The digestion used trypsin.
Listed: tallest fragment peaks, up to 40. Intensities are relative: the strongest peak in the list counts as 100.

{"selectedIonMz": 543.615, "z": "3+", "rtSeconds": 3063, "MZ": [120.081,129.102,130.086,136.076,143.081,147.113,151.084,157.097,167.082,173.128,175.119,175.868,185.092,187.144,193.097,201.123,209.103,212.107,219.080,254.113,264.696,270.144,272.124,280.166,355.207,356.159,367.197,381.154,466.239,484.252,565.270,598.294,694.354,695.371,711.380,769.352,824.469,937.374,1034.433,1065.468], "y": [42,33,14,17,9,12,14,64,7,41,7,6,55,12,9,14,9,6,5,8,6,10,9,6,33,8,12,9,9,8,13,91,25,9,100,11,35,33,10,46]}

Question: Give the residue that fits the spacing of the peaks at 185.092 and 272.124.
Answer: The residue matching the gap of 87.032 is serine (S), residue mass 87.032.

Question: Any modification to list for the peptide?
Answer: No, nothing to report.

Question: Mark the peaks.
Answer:
129.102  y1-H2O
130.086  y1-NH3
147.113  y1
157.097  a2
167.082  b2-H2O
185.092  b2
201.123  y2-NH3
209.103  int. HA
219.080  int. SM
254.113  b3-H2O
272.124  b3
355.207  y3
367.197  b4-H2O
381.154  int. NEH
466.239  y4-H2O
484.252  y4
598.294  y5
694.354  y6-NH3
711.380  y6
824.469  y7

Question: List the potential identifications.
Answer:
  SPSLSMTTIINEHAK - 0.99

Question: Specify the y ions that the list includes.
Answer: y1, y3, y4, y5, y6 and y7.

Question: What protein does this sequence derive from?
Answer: Alanine--glyoxylate aminotransferase family protein (F7218_05290, A0A7K1P0P3, Helicobacter pylori), residues 282 to 296; the same sequence is also encoded elsewhere (other genes: 2).

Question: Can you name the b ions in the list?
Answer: b2 and b3.

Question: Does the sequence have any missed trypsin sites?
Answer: No missed cleavages.